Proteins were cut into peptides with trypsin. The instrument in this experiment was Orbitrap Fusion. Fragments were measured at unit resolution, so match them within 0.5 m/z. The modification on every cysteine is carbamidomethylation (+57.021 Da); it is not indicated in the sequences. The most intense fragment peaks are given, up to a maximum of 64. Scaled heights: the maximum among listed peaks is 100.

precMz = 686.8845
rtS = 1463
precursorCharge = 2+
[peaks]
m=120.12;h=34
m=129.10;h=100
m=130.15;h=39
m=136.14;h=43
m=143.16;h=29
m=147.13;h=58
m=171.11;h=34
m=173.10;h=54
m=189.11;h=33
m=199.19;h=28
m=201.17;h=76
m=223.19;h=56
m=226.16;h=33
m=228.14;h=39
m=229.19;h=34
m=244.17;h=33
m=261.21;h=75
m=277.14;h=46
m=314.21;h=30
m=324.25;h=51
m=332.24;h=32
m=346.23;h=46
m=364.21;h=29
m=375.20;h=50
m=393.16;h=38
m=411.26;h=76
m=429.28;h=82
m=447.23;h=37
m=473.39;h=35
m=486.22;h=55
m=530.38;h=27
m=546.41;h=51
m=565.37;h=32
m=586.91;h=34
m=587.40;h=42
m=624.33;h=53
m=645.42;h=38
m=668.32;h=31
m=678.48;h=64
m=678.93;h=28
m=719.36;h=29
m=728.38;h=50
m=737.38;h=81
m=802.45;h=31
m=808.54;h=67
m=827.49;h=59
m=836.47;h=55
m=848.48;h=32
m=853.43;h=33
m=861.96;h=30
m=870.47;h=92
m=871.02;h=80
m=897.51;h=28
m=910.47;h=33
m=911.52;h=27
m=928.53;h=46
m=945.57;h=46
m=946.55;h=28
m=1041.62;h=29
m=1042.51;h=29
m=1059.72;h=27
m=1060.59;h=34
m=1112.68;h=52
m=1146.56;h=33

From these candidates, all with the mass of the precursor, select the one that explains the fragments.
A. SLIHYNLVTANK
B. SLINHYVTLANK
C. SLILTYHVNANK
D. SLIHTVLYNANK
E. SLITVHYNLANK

The answer is B.

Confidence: 99%
Peak assignments:
129.10 y1-H2O
136.14 immonium Y
147.13 y1
173.10 a2
201.17 b2
261.21 y2
314.21 b3
332.24 y3
411.26 b4-NH3
473.39 y8²⁺
530.38 y9²⁺
546.41 y5
565.37 b5
586.91 y10²⁺
645.42 y6
728.38 b6
808.54 y7
827.49 b7
928.53 b8
945.57 y8
946.55 y8 M+1
1041.62 b9
1042.51 y9-NH3
1059.72 y9
1112.68 b10